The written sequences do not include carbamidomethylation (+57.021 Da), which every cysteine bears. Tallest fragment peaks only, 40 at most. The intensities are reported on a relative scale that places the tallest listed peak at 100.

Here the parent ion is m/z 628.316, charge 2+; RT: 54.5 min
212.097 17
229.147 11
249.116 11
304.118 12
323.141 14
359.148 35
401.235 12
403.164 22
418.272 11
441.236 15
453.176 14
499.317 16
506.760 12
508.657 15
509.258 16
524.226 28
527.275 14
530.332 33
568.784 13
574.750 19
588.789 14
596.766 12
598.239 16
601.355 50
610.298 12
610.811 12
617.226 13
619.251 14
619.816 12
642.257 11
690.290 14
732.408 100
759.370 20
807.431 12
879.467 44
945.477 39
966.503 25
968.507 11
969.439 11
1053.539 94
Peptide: TTSSFMAEIIR (confident)
Elemental formula: C54H90N14O18S
Bond coverage: 6 of 10
Measured neutral mass: 1254.617 Da
Peak identities: 453.176 is internal SSFM, 524.226 is b5, 527.275 is y9++, 530.332 is y4, 568.784 is y10-H2O++, 601.355 is y5, 619.816 is parent-NH3++, 732.408 is y6, 879.467 is y7, 966.503 is y8, 1053.539 is y9

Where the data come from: Digestion: trypsin.